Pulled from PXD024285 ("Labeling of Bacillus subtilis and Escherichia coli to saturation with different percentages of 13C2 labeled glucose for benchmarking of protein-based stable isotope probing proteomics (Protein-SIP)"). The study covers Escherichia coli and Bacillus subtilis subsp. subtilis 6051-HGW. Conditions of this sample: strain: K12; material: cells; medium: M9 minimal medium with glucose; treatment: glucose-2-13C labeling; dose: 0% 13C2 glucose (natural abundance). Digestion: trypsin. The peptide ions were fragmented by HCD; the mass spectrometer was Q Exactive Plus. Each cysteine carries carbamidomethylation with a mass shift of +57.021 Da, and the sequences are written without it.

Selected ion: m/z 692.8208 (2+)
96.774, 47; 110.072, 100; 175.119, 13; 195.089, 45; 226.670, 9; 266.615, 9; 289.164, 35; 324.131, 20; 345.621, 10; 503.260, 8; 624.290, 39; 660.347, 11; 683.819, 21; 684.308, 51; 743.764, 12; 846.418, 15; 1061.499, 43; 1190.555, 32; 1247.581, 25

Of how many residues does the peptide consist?
11 residues in total.

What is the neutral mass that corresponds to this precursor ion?
That works out to 1383.627 Da: (m/z − 1.00728) × 2.

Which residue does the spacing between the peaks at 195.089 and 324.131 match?
The match is glutamate (E): gap 129.042, residue mass 129.043.

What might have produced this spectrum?
HGESQWNKENR, 0.99

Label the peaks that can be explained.
mz,ion
175.119,y1
289.164,y2
660.347,y5
846.418,y6
1061.499,y8
1190.555,y9
1247.581,y10
624.290,y10 2+
195.089,b2
324.131,b3
683.819,parent-H2O 2+
684.308,parent-NH3 2+
110.072,immonium H

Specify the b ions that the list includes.
b2 and b3.

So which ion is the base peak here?
The identity of the m/z 110.072 peak is immonium H: the immonium ion of histidine.

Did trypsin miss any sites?
1 found, after K8.

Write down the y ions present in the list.
y1, y2, y5, y6, y8, y9 and y10.